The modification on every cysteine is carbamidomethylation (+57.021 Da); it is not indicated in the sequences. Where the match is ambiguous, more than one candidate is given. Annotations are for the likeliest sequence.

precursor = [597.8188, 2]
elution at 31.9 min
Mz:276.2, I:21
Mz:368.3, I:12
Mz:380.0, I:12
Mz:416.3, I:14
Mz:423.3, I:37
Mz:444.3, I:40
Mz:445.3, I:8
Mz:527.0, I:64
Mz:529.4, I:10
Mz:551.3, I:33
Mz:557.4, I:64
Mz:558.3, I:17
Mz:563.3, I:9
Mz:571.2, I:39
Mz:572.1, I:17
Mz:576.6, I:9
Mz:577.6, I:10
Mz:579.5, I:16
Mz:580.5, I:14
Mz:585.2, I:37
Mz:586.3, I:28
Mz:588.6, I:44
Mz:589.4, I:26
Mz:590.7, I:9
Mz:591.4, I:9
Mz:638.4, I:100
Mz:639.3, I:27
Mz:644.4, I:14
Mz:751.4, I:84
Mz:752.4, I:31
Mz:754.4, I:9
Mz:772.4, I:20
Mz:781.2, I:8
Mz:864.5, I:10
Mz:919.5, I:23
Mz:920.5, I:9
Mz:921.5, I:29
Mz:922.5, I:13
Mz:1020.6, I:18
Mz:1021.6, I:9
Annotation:
y2: 276.2
y3: 423.3
y4: 551.3
y5: 638.4
y6: 751.4
y7: 864.5
y8: 921.5
y9++: 527.0
b5: 444.3
b6: 557.4
b7: 644.4
b8: 772.4
b9: 919.5
b10: 1020.6
b8-H2O: 754.4
a5: 416.3
a6: 529.4
parent-H2O++: 588.6
b5 isotope: 445.3
b6 isotope: 558.3
y5 isotope: 639.3
y6 isotope: 752.4
b9 isotope: 920.5
y8 isotope: 922.5
b10 isotope: 1021.6
Candidate: AAMGLLSQFTR [firm]
Modified residues: none
Elemental formula: C52H87N15O15S
Theoretical neutral mass: 1193.6227 Da
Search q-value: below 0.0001
Organism: Eubacterium limosum
Order not fixed by the main ion series: none

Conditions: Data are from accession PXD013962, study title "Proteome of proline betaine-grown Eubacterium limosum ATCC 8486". Sample: Eubacterium limosum. The study asks which enzymes let the human gut acetogen Eubacterium limosum demethylate proline betaine to N-methyl proline. Cells grown on defined medium with proline betaine were profiled by proteomics, and the proteomes were compared with lactate-grown cells to find the proline betaine:tetrahydrofolate methyltransferase system. The sample: strain: ATCC 8486; material: cells; medium: defined medium with 50 mM proline betaine; treatment: growth substrate proline betaine. Protein cleavage by trypsin. The mass spectrometer was Orbitrap Fusion. Fragment tolerance: 0.5 m/z.